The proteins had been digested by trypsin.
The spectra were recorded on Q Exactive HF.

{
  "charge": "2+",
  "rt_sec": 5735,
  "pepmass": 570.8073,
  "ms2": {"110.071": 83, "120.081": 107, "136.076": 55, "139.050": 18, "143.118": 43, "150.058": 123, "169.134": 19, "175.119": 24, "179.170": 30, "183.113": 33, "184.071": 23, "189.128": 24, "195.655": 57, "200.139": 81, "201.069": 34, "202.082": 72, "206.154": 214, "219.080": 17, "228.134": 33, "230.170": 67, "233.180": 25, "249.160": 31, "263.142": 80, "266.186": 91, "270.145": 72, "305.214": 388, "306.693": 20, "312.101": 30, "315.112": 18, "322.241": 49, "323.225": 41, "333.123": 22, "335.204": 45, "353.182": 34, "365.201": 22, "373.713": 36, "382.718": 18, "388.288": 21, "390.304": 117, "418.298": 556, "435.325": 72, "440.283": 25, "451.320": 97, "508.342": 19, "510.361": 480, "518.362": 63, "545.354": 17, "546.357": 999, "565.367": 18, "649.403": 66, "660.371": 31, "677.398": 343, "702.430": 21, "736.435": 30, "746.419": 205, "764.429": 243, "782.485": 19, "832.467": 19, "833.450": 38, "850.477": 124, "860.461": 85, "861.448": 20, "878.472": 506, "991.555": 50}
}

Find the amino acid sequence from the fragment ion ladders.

The neutral mass calculated from the precursor m/z 570.8073 and charge 2+ is 1139.600 Da.

Stepping through the b ions from the N-terminus, beginning from a proton (1.007):
b1 418.298: +417.291 = L/I with the terminal +304.21
b2 546.357: +128.059 = Q
b3 677.398: +131.041 = M
b4 764.429: +87.031 = S
b5 878.472: +114.043 = N
b6 991.555: +113.083 = L/I
End of the b ladder to MH+ - H2O: 131.04 = M

Sequence matched: [TMTpro]-IQMSNLM (theoretical mass 1139.600 Da). The masses do not tell L from I, so that choice is not read from the ladders.

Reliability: very high
Fragment matches:
150.058: y1
263.142: y2
418.298: b1
546.357: b2
677.398: b3
764.429: b4
878.472: b5
991.555: b6
660.371: b3-NH3
746.419: b4-H2O
860.461: b5-H2O
861.448: b5-NH3
390.304: a1
518.362: a2
649.403: a3
736.435: a4
850.477: a5
184.071: int(SN-H2O)
200.139: int(NL-CO)
201.069: int(MS-H2O)
202.082: int(SN)
219.080: int(MS)
228.134: int(NL)
315.112: int(MSN-H2O)
333.123: int(MSN)
305.214: intact tag